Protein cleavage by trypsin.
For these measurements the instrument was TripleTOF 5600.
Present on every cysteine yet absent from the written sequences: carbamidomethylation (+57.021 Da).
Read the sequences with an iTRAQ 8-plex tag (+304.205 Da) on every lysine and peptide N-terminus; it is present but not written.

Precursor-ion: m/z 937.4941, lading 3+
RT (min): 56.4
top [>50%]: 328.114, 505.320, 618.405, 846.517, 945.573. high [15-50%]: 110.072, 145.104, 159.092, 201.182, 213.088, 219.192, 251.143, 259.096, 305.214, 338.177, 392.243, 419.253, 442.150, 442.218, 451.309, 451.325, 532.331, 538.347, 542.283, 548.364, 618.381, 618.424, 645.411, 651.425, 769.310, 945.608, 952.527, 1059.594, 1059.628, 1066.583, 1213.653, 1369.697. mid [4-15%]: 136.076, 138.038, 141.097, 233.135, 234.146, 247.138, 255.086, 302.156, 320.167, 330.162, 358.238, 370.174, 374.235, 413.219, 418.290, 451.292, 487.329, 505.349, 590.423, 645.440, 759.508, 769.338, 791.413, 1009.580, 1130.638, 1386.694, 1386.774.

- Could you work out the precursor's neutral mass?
  It is 2809.460 Da, since (m/z − 1.00728) × 3 gives that value.

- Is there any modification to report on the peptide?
  No, none to report.

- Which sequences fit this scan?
    SLLPMVNPDNIVFGGWDISK: 99%

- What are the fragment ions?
  618.405: b3, 846.517: b5, 505.320: b2, 945.573: b6, 538.347: y2, 1059.628: b7, 1066.583: y7, 1213.653: y8, 451.325: y1, 651.425: y3, 442.218: internal PMVN, 159.092: imm W, 952.527: y5, 392.243: b1, 305.214: intact tag, 590.423: a3, 1009.580: y6, 487.329: b2-H2O

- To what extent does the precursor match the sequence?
  Against the calculated m/z of 937.5172, the error is -24.6 ppm.

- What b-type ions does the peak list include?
  b1, b2, b3, b5, b6 and b7.

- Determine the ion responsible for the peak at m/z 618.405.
  Assignment for m/z 618.405: b3, i.e. the first 3 residues (SLL), charge 1+.

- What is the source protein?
  inositol-3-phosphate synthase (Ahy_A10g050196, A0A445B8R8), residues 127 to 146.